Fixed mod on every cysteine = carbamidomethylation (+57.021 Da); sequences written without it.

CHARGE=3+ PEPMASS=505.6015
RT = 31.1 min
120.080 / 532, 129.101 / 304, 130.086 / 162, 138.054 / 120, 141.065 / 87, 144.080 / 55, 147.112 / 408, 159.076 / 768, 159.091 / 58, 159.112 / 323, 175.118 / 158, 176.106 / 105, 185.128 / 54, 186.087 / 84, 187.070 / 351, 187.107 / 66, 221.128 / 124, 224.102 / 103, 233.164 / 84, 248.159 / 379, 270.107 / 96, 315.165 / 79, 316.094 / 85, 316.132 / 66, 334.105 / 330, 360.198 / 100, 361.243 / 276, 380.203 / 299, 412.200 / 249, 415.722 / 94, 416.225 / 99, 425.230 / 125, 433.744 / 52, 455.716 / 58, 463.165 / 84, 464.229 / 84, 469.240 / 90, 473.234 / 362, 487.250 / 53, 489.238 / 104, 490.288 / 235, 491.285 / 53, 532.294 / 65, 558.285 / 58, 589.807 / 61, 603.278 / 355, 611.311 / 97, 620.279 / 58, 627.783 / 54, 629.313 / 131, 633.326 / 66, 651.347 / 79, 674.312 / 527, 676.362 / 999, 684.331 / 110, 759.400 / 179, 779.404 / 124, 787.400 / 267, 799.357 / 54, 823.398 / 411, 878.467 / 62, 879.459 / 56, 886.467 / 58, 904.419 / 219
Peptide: SVQTAAAVIANENAR (0.99)
Elemental formula: C62H107N21O23
Precursor mass error: -1.4 ppm
Bonds covered: 11 of 14
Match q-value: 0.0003
Source protein: Probable serine--tRNA ligase, cytoplasmic (sars-1, Q18678)
Order not fixed by the main ion series: S1-V2, T4-A5, N13-A14
Annotated peaks:
ion	m/z
y6	674.31
y5	603.28
a2	159.11
y7	787.40
y1	175.12
b7	629.31
y4	489.24
y3	360.20
b7-H2O	611.31
b5-H2O	469.24
b3	315.17
b2	187.11
y8	886.47
b6	558.29
b5	487.25

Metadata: organism=Caenorhabditis elegans. Protein digestion was performed with trypsin. Instrument: Orbitrap Exploris 480 (fragmentation by HCD).